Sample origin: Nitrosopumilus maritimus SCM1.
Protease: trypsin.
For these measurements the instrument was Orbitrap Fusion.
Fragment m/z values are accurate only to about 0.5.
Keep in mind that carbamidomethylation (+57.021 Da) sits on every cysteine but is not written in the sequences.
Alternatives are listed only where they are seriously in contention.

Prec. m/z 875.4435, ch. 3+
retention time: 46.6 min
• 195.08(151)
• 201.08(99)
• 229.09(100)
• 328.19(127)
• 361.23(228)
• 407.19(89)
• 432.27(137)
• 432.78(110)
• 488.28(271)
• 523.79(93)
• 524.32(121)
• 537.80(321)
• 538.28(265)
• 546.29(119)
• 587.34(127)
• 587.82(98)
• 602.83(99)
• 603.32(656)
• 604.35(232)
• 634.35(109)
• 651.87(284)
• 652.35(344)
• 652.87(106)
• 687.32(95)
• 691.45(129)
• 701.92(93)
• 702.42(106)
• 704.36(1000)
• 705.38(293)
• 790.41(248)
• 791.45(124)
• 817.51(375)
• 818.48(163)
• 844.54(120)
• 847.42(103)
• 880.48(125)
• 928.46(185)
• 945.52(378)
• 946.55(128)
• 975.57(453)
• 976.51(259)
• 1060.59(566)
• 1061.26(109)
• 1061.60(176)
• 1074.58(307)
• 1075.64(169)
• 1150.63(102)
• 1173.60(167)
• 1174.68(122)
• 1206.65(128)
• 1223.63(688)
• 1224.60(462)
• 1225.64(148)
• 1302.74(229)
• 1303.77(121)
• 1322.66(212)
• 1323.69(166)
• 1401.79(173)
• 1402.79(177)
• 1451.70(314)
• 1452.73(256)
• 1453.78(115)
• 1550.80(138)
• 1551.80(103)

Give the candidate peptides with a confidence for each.
GHPIGATGVGQVVEVYDQLTGNAGER
Confidence: 0.99

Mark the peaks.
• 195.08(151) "b(2)+"
• 201.08(99) "n/a"
• 229.09(100) "n/a"
• 328.19(127) "n/a"
• 361.23(228) "y(3)+"
• 407.19(89) "n/a"
• 432.27(137) "y(4)+"
• 432.78(110) "n/a"
• 488.28(271) "b(11)++"
• 523.79(93) "n/a"
• 524.32(121) "n/a"
• 537.80(321) "b(12)++"
• 538.28(265) "n/a"
• 546.29(119) "y(5)+"
• 587.34(127) "b(13)++"
• 587.82(98) "n/a"
• 602.83(99) "n/a"
• 603.32(656) "y(6)+"
• 604.35(232) "y(6)+ isotope"
• 634.35(109) "b(7)+"
• 651.87(284) "b(14)++"
• 652.35(344) "n/a"
• 652.87(106) "n/a"
• 687.32(95) "y(7)-NH3+"
• 691.45(129) "b(8)+"
• 701.92(93) "n/a"
• 702.42(106) "n/a"
• 704.36(1000) "y(7)+"
• 705.38(293) "y(7)+ isotope"
• 790.41(248) "b(9)+"
• 791.45(124) "b(9)+ isotope"
• 817.51(375) "y(8)+"
• 818.48(163) "y(8)+ isotope"
• 844.54(120) "n/a"
• 847.42(103) "b(10)+"
• 880.48(125) "y(16)-H2O++"
• 928.46(185) "y(9)-NH3+"
• 945.52(378) "y(9)+"
• 946.55(128) "y(9)+ isotope"
• 975.57(453) "b(11)+"
• 976.51(259) "b(11)+ isotope"
• 1060.59(566) "y(10)+"
• 1061.26(109) "n/a"
• 1061.60(176) "n/a"
• 1074.58(307) "b(12)+"
• 1075.64(169) "b(12)+ isotope"
• 1150.63(102) "n/a"
• 1173.60(167) "b(13)+"
• 1174.68(122) "b(13)+ isotope"
• 1206.65(128) "y(24)-H2O++ or y(11)-NH3+"
• 1223.63(688) "y(11)+"
• 1224.60(462) "y(11)+ isotope"
• 1225.64(148) "n/a"
• 1302.74(229) "b(14)+"
• 1303.77(121) "b(14)+ isotope"
• 1322.66(212) "y(12)+"
• 1323.69(166) "y(12)+ isotope"
• 1401.79(173) "b(15)+"
• 1402.79(177) "b(15)+ isotope"
• 1451.70(314) "y(13)+"
• 1452.73(256) "y(13)+ isotope"
• 1453.78(115) "n/a"
• 1550.80(138) "y(14)+"
• 1551.80(103) "y(14)+ isotope"

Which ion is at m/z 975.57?
The ion b(11)+ gives the peak at m/z 975.57; it corresponds to the first 11 residues (GHPIGATGVGQ), charge 1+.

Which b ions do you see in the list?
b2, b7, b8, b9, b10, b11, b12, b13, b14 and b15.

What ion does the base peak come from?
What appears at m/z 704.36 is y(7)+, namely the last 7 residues (TGNAGER), charge 1+.

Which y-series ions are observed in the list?
y3, y4, y5, y6, y7, y8, y9, y10, y11, y12, y13 and y14.